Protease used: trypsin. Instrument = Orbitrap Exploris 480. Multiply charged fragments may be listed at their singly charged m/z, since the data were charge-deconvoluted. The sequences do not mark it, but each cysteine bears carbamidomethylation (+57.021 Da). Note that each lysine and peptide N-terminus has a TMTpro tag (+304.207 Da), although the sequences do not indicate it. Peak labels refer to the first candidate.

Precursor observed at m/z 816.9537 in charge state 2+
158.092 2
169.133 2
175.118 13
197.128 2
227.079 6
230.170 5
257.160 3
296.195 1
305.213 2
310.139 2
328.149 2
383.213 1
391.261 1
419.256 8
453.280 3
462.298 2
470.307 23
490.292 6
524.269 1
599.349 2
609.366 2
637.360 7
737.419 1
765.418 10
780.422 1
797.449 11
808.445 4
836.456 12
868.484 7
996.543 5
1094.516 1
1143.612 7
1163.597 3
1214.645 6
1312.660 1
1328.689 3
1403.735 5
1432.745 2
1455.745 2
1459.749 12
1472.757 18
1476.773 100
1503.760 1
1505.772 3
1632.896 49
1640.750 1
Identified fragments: 175.118 -> y1, 470.307 -> y4, 599.349 -> y5, 797.449 -> y7, 868.484 -> y8, 996.543 -> y9, 1143.612 -> y10, 1214.645 -> y11, 419.256 -> b1, 490.292 -> b2, 637.360 -> b3, 765.418 -> b4, 836.456 -> b5, 1163.597 -> b8, 158.092 -> y1-NH3, 257.160 -> y2-NH3, 453.280 -> y4-NH3, 780.422 -> y7-NH3, 391.261 -> a1, 462.298 -> a2, 609.366 -> a3, 737.419 -> a4, 808.445 -> prec-NH3^2+, 1632.896 -> prec, 296.195 -> int(PVV), 310.139 -> int(PTE-H2O), 328.149 -> int(PTE), 524.269 -> int(PTEPV), 305.213 -> tag ion
Candidate: NAFQAPTEPVVR [secure]
Mods: only the fixed ones | Formula: C67[13C]7H118N18[15N]2O21 | Theoretical neutral mass: 1631.8956 Da | Explained intensity: 55% | Bond coverage: 8 of 11 | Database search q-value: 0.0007 | Order not shown by the fragments: P6-T7, P9-V11